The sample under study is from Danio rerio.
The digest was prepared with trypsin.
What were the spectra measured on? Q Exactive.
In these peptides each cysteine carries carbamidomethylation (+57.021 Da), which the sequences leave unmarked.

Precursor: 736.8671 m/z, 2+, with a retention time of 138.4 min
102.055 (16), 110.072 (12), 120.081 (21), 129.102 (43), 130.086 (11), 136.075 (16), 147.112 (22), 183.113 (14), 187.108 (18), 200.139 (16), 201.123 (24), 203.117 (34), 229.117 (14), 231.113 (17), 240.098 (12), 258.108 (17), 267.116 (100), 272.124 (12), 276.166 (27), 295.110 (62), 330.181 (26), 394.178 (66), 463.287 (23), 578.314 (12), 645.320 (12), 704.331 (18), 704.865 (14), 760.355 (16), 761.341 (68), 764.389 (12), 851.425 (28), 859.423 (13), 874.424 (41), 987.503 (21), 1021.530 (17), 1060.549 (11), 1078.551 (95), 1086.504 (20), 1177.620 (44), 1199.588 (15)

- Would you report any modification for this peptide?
  No modification to report.

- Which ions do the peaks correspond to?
  y2+ 276.166
y7+ 761.341
y8+ 874.424
y9+ 987.503
b2+ 229.117
a1+ 102.055
a2+ 201.123

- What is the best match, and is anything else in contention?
  * EVEQLLGPTDDTR (fairly high, 95%)
Looks chimeric with: M(ox)FVGGLSWDTSKK (2+), giving y1+ 147.112, b2+ 295.110, b3+ 394.178, y4+ 463.287, y5+ 578.314, y6+ 764.389, y7+ 851.425, y9+ 1021.530, y10+ 1078.551, y11+ 1177.620